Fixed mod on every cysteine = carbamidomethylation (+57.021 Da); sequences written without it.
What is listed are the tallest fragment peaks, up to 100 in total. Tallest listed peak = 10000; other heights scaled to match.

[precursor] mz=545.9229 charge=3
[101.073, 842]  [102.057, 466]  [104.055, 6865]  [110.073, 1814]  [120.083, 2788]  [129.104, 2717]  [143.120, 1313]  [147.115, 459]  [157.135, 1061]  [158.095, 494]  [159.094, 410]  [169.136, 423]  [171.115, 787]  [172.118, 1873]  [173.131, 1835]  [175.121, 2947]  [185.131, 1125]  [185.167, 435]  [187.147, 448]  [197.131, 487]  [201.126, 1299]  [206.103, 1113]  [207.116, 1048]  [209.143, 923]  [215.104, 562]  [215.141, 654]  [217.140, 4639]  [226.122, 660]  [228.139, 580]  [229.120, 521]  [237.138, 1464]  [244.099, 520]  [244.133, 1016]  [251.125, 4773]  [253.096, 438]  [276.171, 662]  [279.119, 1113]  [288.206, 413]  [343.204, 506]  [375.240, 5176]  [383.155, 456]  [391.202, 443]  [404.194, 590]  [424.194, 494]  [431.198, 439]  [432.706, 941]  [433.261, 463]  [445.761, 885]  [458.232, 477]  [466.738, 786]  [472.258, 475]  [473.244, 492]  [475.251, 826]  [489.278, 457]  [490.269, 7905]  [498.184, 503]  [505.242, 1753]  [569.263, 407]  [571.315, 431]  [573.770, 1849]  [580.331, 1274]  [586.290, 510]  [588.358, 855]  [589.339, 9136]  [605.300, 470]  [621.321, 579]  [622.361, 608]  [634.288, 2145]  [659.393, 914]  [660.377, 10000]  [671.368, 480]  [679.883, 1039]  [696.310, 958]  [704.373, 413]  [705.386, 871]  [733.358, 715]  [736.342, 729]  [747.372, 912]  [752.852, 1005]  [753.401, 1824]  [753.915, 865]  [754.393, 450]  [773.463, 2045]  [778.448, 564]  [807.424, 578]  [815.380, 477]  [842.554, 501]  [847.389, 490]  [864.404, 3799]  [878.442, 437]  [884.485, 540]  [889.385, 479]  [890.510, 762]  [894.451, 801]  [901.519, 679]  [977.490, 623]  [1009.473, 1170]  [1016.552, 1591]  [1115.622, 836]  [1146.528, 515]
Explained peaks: y1 +R = 175.121; y3 +ND = 404.194; y4 +T = 505.242; y5 +E = 634.288; y6 +L = 747.372; y7 +F = 894.451; y8 +D = 1009.473; y9 +H = 1146.528; y9++ = 573.770; y11++ +NM = 696.310; y12++ +I = 752.852; b7 = 889.385; y1-NH3 = 158.095; a2 = 217.140; int(NMH) = 383.155; int(LETN) = 458.232; int(NMHD) = 498.184; immonium E = 102.057; immonium M = 104.055; immonium H = 110.073; immonium F = 120.083
Interpretation: MINMHDFLETNDR 0.99
PTMs: none
Chemical formula: C68H106N20O23S2
Theoretical neutral mass: 1634.7181 Da
Error: +17.6 ppm
Matched intensity: 25%
Bond coverage: 10 of 12
Order not fixed by the main ion series: N3-M4, N11-D12

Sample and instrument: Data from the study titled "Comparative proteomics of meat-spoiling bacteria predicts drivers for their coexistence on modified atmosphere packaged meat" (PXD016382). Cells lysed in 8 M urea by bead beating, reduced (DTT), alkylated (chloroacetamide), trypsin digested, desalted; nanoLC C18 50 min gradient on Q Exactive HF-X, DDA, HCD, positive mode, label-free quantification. The peptides result from digestion with trypsin. Instrument used: Q Exactive HF-X. Fragmentation used: HCD.